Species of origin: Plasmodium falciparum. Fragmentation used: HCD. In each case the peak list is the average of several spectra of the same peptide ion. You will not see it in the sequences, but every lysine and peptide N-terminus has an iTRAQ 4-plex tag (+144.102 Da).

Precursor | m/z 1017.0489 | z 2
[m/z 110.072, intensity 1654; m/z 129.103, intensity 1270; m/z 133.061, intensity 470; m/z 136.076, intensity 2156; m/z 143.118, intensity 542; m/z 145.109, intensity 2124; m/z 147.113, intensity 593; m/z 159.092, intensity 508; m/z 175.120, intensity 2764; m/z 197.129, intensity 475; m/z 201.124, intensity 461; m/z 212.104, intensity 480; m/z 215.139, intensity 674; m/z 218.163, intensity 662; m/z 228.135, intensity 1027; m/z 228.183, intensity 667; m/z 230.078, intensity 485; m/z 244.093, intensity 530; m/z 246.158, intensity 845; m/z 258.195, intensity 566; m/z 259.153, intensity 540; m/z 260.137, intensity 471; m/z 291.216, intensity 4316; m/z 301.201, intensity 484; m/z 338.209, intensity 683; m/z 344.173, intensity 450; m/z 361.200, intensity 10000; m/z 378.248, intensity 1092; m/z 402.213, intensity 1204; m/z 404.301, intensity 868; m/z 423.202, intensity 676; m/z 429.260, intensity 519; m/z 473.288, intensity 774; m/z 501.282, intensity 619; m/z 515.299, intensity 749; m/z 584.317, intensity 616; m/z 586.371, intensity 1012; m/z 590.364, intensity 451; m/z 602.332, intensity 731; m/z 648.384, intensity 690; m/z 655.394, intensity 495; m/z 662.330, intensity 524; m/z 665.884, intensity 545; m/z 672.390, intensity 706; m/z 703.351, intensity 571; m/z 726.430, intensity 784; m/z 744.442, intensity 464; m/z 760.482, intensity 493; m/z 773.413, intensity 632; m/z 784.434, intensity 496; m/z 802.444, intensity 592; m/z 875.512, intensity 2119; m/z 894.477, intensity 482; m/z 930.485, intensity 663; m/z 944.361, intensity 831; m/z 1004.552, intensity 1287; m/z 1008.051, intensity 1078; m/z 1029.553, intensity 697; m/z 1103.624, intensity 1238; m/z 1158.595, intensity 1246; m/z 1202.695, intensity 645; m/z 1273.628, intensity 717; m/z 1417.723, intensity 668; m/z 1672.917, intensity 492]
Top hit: TLEKDEVVQNIDWR
P(correct): 0.99
Mods: only the fixed ones
Elemental formula: C84[13C]6H145N23[15N]2O28
Protein: Uncharacterized protein PF3D7_1120000 (PF11_0207, Q8IIG7)
Protein's organism: Plasmodium falciparum
Order taken from the database: L2-E3, N10-D12
Ions assigned: 145.109 -> intact tag; 159.092 -> imm. W; 175.120 -> y1; 218.163 -> a1; 228.135 -> int VQ; 246.158 -> b1; 344.173 -> y2-17; 361.200 -> y2; 665.884 -> b9^2; 703.351 -> y5; 760.482 -> b4; 773.413 -> y11^2; 875.512 -> b5; 894.477 -> y13^2; 930.485 -> y7; 1004.552 -> b6; 1008.051 -> parent-18^2; 1029.553 -> y8; 1103.624 -> b7; 1158.595 -> y9; 1202.695 -> b8; 1273.628 -> y10; 1672.917 -> b12